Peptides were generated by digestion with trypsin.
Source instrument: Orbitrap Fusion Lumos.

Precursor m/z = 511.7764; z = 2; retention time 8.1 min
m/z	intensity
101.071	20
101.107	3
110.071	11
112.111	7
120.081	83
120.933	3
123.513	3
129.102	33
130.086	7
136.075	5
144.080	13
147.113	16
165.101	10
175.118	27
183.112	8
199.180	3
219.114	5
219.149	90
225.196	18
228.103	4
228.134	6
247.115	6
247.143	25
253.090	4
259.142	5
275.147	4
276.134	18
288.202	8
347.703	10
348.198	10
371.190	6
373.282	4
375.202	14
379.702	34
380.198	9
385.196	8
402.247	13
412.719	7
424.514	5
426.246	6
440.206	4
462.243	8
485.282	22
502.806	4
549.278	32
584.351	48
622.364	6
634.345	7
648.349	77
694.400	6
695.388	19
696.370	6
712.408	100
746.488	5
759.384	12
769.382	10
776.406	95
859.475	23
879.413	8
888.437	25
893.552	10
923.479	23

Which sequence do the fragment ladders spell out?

The neutral mass is 1021.538 Da for the 2+ precursor at m/z 511.7764.

With water plus a proton (19.018) as the starting point, the y ladder from the C-terminus reads:
y1 175.118: +156.100 = R
y2 288.202: +113.084 = L/I
y3 402.247: +114.045 = N
y4 549.278: +147.031 = M(+15.99)
y5 648.349: +99.071 = V
y6 776.406: +128.057 = Q
y7 923.479: +147.073 = F
Remaining mass between the last y ion and MH+: 99.07 = V

b series (read from the N-terminus; start 1.007, a proton):
b2 247.143: +246.136 = maybe F + V; order not shown
b3 375.202: +128.059 = Q

The peptide in the match is VFQVM[+15.9949]NLR, at 1021.538 Da by calculation. The steps do not tell L from I, so the letters chosen there are not shown by the ladders.

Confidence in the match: 0.99
Interpreted peaks: 175.118 = y1; 288.202 = y2; 402.247 = y3; 549.278 = y4; 275.147 = y4^2; 648.349 = y5; 776.406 = y6; 923.479 = y7; 462.243 = y7^2; 247.143 = b2; 375.202 = b3; 485.282 = y4-CH4SO; 584.351 = y5-CH4SO; 712.408 = y6-CH4SO; 759.384 = y6-NH3; 380.198 = y6-NH3^2; 859.475 = y7-CH4SO; 219.149 = a2; 228.134 = int. QV; 276.134 = int. FQ; 101.071 = imm(Q); 120.081 = imm(F)